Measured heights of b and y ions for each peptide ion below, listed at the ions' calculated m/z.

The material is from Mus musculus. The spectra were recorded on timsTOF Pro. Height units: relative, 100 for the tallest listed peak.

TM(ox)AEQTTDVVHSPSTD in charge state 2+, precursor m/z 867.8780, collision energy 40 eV
320.1275 100 "b(3)+"; 419.1772 60 "y(4)+"; 449.1701 67 "b(4)+"; 506.2093 96 "y(5)+"; 577.2286 68 "b(5)+"; 643.2682 81 "y(6)+"; 678.2763 67 "b(6)+"; 742.3366 94 "y(7)+";
779.3240 55 "b(7)+"; 841.4050 27 "y(8)+"; 894.3510 65 "b(8)+"; 956.4319 32 "y(9)+"; 993.4194 64 "b(9)+"; 1057.4796 36 "y(10)+"; 1092.4878 28 "b(10)+"

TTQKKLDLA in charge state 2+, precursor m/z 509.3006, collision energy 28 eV
331.1612 16 "b(3)+"; 559.3450 91 "y(5)+"; 587.3511 16 "b(5)+"; 687.4399 100 "y(6)+"; 700.4352 100 "b(6)+"; 815.4622 61 "b(7)+"; 815.4985 78 "y(7)+"

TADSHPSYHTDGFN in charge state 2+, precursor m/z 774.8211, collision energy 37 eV
337.1506 33 "y(3)+"; 375.1510 22 "b(4)+"; 452.1776 50 "y(4)+"; 512.2100 100 "b(5)+"; 553.2253 38 "y(5)+"; 609.2627 34 "b(6)+"; 690.2842 73 "y(6)+"; 696.2947 41 "b(7)+";
853.3475 42 "y(7)+"; 859.3581 35 "b(8)+"; 940.3795 56 "y(8)+"; 996.4170 76 "b(9)+"; 1037.4323 67 "y(9)+"; 1097.4647 26 "b(10)+"

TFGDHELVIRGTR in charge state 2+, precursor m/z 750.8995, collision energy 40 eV
333.1881 100 "y(3)+"; 421.1718 44 "b(4)+"; 558.2307 59 "b(5)+"; 602.3733 61 "y(5)+"; 687.2733 56 "b(6)+"; 701.4417 27 "y(6)+"; 800.3574 68 "b(7)+"; 814.5258 59 "y(7)+";
899.4258 11 "b(8)+"; 943.5684 60 "y(8)+"

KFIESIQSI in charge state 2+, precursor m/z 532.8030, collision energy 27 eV
347.1925 21 "y(3)+"; 389.2547 20 "b(3)+"; 518.2973 41 "b(4)+"; 547.3086 37 "y(5)+"; 605.3293 44 "b(5)+"; 676.3512 39 "y(6)+"; 718.4134 100 "b(6)+"; 846.4720 74 "b(7)+";
933.5040 42 "b(8)+"

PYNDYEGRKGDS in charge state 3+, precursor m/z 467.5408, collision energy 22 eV
310.1616 100 "y(6)++"; 490.1932 24 "b(4)+"; 513.7280 7 "y(9)++"; 570.7495 74 "y(10)++"; 619.3158 33 "y(6)+"; 652.2811 97 "y(11)++"; 653.2566 60 "b(5)+"; 748.3584 50 "y(7)+";
1026.4487 31 "y(9)+"

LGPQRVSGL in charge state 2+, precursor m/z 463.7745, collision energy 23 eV
375.2238 41 "y(4)+"; 531.3250 32 "y(5)+"; 552.3253 26 "b(5)+"; 651.3937 47 "b(6)+"; 659.3835 100 "y(6)+"; 738.4257 18 "b(7)+"; 756.4363 65 "y(7)+"; 795.4471 20 "b(8)+";
813.4577 54 "y(8)+"

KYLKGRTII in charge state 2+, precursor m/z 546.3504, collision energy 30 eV
405.2496 50 "b(3)+"; 502.3347 92 "y(4)+"; 533.3446 64 "b(4)+"; 559.3562 58 "y(5)+"; 687.4512 55 "y(6)+"; 746.4672 47 "b(6)+"; 800.5353 100 "y(7)+"; 963.5986 64 "y(8)+"

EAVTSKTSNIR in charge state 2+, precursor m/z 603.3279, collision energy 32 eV
401.2031 89 "b(4)+"; 402.2459 23 "y(3)+"; 590.3256 100 "y(5)+"; 718.4206 9 "y(6)+"; 805.4526 72 "y(7)+"; 906.5003 36 "y(8)+"; 918.4527 37 "b(9)+"; 1005.5687 8 "y(9)+"

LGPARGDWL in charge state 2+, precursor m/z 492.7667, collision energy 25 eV
318.1812 28 "y(2)+"; 339.2027 27 "b(4)+"; 490.2296 16 "y(4)+"; 495.3038 10 "b(5)+"; 552.3253 18 "b(6)+"; 646.3307 24 "y(5)+"; 667.3522 52 "b(7)+"; 717.3679 43 "y(6)+";
814.4206 48 "y(7)+"; 853.4315 46 "b(8)+"; 871.4421 100 "y(8)+"

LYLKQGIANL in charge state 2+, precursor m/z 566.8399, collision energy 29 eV
317.1819 37 "y(3)+"; 390.2387 46 "b(3)+"; 430.2660 14 "y(4)+"; 518.3337 29 "b(4)+"; 615.3461 38 "y(6)+"; 646.3923 40 "b(5)+"; 703.4138 56 "b(6)+"; 743.4410 90 "y(7)+";
816.4978 82 "b(7)+"; 856.5251 100 "y(8)+"; 887.5349 40 "b(8)+"; 1001.5778 32 "b(9)+"; 1019.5884 44 "y(9)+"